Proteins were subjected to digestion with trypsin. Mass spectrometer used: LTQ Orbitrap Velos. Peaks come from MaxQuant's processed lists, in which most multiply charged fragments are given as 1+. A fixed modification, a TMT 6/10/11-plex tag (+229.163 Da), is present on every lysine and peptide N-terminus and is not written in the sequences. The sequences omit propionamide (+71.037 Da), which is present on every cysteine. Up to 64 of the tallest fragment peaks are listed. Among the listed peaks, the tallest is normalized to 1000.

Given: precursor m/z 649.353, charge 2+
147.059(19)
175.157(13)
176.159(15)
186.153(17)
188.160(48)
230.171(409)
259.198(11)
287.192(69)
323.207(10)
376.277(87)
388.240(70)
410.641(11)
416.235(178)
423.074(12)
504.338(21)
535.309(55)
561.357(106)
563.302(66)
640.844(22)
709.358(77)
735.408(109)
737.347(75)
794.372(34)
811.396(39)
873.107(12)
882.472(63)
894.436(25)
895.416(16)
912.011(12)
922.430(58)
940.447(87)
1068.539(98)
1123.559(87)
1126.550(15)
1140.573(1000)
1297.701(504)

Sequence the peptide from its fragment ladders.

The precursor appears at m/z 649.353 with charge 2+; its neutral mass is 1296.691 Da.

y fragments, read from the C-terminus, starting with one water and one proton (19.018):
y1 376.277: +357.259 = K(+229.16)
y2 504.338: +128.061 = Q
y3 561.357: +57.019 = G
y4 735.408: +174.051 = C(+71.04)
y5 882.472: +147.064 = F
From the last y ion to the intact peptide (MH+): 415.23 = a mass that would fit W, or A + D, or E + G, after taking off the terminal +229.16

Series: b; read from: N-terminus; start: a proton (1.007):
b1 287.192: +286.185 = G with the terminal +229.16
b2 416.235: +129.043 = E
b3 563.302: +147.067 = F
b4 737.347: +174.045 = C(+71.04)
b5 794.372: +57.025 = G
b6 922.430: +128.058 = Q
End of the b ladder to MH+ - H2O: 357.26 = K(+229.16)

So the match is GEFCGQK, and its mass works out to 1296.690 Da.

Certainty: 0.99
Fragment annotation: whole tag (230.171), a1 (259.198), b1 (287.192), y1 (376.277), a2 (388.240), b2 (416.235), y2 (504.338), a3 (535.309), y3 (561.357), b3 (563.302), p-NH3++ (640.844), a4 (709.358), y4 (735.408), b4 (737.347), b5 (794.372), y5 (882.472), a6 (894.436), b6 (922.430), p (1297.701)